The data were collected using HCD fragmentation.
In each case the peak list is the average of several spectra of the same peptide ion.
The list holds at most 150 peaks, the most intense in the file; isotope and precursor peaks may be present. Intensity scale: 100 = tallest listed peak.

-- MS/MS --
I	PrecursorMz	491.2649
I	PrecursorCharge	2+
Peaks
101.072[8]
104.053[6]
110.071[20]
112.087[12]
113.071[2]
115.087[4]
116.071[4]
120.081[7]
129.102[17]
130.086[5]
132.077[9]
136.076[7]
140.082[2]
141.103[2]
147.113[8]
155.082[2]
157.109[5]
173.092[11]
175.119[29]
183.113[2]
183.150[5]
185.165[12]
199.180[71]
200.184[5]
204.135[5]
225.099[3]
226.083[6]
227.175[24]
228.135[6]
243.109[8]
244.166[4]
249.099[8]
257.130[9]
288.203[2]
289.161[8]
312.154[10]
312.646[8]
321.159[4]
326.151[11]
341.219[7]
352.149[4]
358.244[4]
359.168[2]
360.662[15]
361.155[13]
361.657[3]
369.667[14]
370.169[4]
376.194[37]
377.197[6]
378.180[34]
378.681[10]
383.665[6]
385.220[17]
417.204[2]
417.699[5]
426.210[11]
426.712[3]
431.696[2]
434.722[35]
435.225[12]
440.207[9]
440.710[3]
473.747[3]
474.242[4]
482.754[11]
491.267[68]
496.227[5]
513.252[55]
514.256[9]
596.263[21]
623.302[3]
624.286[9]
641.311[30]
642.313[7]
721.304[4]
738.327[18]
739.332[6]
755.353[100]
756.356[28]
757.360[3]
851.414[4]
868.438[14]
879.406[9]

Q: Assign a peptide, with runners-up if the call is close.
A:
  LLNQHSNR, probability 0.99

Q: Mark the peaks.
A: 175.119: y1+ | 289.161: y2+ | 376.194: y3+ | 513.252: y4+ | 257.130: y4++ | 641.311: y5+ | 321.159: y5++ | 755.353: y6+ | 378.180: y6++ | 868.438: y7+ | 434.722: y7++ | 227.175: b2+ | 341.219: b3+ | 157.109: y1-H2O+ | 359.168: y3-NH3+ | 496.227: y4-NH3+ | 623.302: y5-H2O+ | 624.286: y5-NH3+ | 312.154: y5-H2O++ | 312.646: y5-NH3++ | 738.327: y6-NH3+ | 369.667: y6-NH3++ | 851.414: y7-NH3+ | 426.210: y7-NH3++ | 199.180: a2+ | 482.754: p-NH3++ | 491.267: p++ | 225.099: int HS | 228.135: int LN | 243.109: int NQ | 101.072: Imm-Q | 110.071: Imm-H | 112.087: Imm-R-NH3 | 200.184: a2+ M+1 | 370.169: y6-NH3++ M+1 | 377.197: y3+ M+1 | 378.681: y6++ M+1 | 426.712: y7-NH3++ M+1 | 435.225: y7++ M+1 | 514.256: y4+ M+1 | 642.313: y5+ M+1 | 739.332: y6-NH3+ M+1 | 756.356: y6+ M+1 | 757.360: y6+ M+2

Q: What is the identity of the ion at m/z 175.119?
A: The peak at m/z 175.119 is assigned to y1+, which represents the last residue (R), charge 1+.

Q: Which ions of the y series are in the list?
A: y1, y2, y3, y4, y5, y6 and y7.